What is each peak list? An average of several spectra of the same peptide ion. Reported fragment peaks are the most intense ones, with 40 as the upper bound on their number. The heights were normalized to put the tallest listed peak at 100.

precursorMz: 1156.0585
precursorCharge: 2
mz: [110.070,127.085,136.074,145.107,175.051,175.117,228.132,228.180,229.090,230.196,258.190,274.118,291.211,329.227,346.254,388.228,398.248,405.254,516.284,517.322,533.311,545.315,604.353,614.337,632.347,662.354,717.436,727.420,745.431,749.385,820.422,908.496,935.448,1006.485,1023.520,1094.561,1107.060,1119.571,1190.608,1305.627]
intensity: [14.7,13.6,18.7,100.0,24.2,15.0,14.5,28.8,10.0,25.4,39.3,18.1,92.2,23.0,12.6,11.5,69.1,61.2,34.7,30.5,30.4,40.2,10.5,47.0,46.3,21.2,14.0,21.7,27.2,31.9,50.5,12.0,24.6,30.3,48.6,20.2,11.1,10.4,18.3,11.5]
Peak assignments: [(291.211, "y1"), (405.254, "y2"), (533.311, "y3"), (662.354, "y4"), (749.385, "y5"), (820.422, "y6"), (935.448, "y7"), (1119.571, "y9"), (1190.608, "y10"), (258.190, "b1"), (329.227, "b2"), (1006.485, "b7"), (1305.627, "b10"), (388.228, "y2-NH3"), (516.284, "y3-NH3"), (398.248, "b3-H3PO4"), (545.315, "b4-H3PO4"), (632.347, "b5-H3PO4"), (745.431, "b6-H3PO4"), (908.496, "b7-H3PO4"), (1023.520, "b8-H3PO4"), (1094.561, "b9-H3PO4"), (230.196, "a1"), (1107.060, "parent-H3PO4 2+"), (136.074, "immonium Y"), (145.107, "intact tag")]
Likeliest peptide: [+144.1021]-LAS[+79.9663]FSLYDALADASEQNK[+144.1021], probability 95%
Molecular formula: C93[13C]6H156N23[15N]2O36P
Calculated monoisotopic mass: 2310.1024 Da
Intensity explained: 77%
Bond coverage: 13 of 17
Stretches of unproven order: S3-Y7

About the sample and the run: Organism: Plasmodium falciparum. MS/MS fragmentation: HCD.